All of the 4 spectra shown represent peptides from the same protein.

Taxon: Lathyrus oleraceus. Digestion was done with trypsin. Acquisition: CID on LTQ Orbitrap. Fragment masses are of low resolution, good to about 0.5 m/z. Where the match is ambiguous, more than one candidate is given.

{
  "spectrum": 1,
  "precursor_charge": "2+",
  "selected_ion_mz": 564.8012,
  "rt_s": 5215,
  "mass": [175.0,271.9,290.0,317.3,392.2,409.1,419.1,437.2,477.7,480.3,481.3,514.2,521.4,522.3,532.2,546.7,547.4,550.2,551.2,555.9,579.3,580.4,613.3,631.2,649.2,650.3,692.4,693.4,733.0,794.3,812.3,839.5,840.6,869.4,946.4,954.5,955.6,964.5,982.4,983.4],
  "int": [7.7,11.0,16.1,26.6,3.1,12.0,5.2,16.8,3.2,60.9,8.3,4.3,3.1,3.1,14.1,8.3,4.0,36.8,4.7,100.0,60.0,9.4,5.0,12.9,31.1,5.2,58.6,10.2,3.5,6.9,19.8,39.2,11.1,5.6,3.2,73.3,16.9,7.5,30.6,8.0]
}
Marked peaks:
317.3,y3 +GLK
480.3,y4 +Y
579.3,y5 +V
692.4,y6 +L
839.5,y7 +F
954.5,y8 +D
477.7,y8++
521.4,y9++ +S
175.0,b2 +SS
290.0,b3 +D
437.2,b4 +F
550.2,b5 +L
649.2,b6 +V
812.3,b7 +Y
869.4,b8 +G
982.4,b9 +L
271.9,b3-H2O
419.1,b4-H2O
532.2,b5-H2O
631.2,b6-H2O
794.3,b7-H2O
964.5,b9-H2O
409.1,a4
555.9,parent-H2O++
481.3,y4 13C
551.2,b5 13C
580.4,y5 13C
650.3,b6 13C
693.4,y6 13C
840.6,y7 13C
955.6,y8 13C
983.4,b9 13C
Assignment: SSDFLVYGLK (0.99)

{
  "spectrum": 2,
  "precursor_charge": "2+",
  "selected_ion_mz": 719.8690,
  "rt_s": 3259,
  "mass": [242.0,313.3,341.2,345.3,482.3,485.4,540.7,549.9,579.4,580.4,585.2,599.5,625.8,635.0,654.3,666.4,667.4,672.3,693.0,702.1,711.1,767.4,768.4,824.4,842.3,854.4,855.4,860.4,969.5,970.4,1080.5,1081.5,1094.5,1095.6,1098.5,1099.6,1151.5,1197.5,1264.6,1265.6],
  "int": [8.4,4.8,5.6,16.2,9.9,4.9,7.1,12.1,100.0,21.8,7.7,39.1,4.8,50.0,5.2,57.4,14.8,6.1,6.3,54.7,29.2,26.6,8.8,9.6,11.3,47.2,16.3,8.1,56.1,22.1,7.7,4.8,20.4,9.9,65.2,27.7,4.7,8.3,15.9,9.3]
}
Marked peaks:
345.3,y3 +GLR
482.3,y4 +H
579.4,y5 +P
666.4,y6 +S
767.4,y7 +T
854.4,y8 +S
969.5,y9 +D
485.4,y9++
1098.5,y10 +E
549.9,y10++
1197.5,y11 +V
599.5,y11++
635.0,y12++ +A
242.0,b3 +GIA
341.2,b4 +V
585.2,b6 +ED
672.3,b7 +S
860.4,b9 +TS
1094.5,b11 +PH
1151.5,b12 +G
1264.6,b13 +L
1080.5,y10-H2O
540.7,y10-H2O++
625.8,y12-H2O++
654.3,b7-H2O
842.3,b9-H2O
313.3,a4
711.1,parent-H2O++
580.4,y5 13C
667.4,y6 13C
768.4,y7 13C
855.4,y8 13C
970.4,y9 13C
1095.6,b11 13C
1099.6,y10 13C
1265.6,b13 13C
Assignment: GIAVEDSTSPHGLR (0.99)

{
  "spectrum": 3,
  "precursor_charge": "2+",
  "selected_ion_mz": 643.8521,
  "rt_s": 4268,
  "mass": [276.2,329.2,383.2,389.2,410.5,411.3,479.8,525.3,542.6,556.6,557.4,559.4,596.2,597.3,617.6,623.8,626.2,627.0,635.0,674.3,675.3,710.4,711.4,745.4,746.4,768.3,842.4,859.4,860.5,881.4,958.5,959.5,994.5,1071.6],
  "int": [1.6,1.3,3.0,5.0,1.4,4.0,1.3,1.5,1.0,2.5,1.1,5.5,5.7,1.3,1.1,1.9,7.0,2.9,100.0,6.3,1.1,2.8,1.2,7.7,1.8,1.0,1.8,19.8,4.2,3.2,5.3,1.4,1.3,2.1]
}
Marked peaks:
389.2,y3 +IEK
559.4,y5 +GI
674.3,y6 +D
745.4,y7 +A
859.4,y8 +N
958.5,y9 +V
1071.6,y10 +L
329.2,b3 +QSL
411.3,b4-NH3
525.3,b5-NH3
596.2,b6-NH3
710.4,b7-H2O
881.4,b9-NH3
635.0,parent-H2O++
597.3,b6-NH3 13C
675.3,y6 13C
746.4,y7 13C
860.5,y8 13C
959.5,y9 13C
Assignment: QSLVNADGIIEK (0.99)

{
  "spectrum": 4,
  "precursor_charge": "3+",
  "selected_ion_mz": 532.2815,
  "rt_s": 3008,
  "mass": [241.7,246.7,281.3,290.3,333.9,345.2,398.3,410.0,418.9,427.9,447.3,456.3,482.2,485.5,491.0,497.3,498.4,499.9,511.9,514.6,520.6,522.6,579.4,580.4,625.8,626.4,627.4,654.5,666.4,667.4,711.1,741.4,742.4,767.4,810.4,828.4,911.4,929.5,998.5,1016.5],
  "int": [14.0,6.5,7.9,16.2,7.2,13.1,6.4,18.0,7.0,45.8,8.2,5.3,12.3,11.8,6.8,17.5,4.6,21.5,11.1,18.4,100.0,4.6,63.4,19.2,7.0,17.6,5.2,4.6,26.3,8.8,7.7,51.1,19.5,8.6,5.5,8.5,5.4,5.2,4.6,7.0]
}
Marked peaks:
345.2,y3 +GLR
482.2,y4 +H
241.7,y4++
579.4,y5 +P
290.3,y5++
666.4,y6 +S
333.9,y6++
767.4,y7 +T
427.9,y8++ +S
485.5,y9++ +D
398.3,b4
497.3,b5 +V
741.4,b7 +ED
828.4,b8 +S
929.5,b9 +T
1016.5,b10 +S
654.5,b13++ +PHG
810.4,b8-H2O
911.4,b9-H2O
456.3,b9-H2O++
998.5,b10-H2O
499.9,b10-H2O++
498.4,b5 13C
580.4,y5 13C
667.4,y6 13C
742.4,b7 13C
Assignment: RGIAVEDSTSPHGLR (0.99)

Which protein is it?
Lipoxygenase (KIW84_045830, A0A9D4XK01, Pisum sativum).

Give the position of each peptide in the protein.
SSDFLVYGLK (304-313), QSLVNADGIIEK (599-610), RGIAVEDSTSPHGLR (643-657), GIAVEDSTSPHGLR (644-657).

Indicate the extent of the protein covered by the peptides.
4% coverage, from 37 of 894 residues.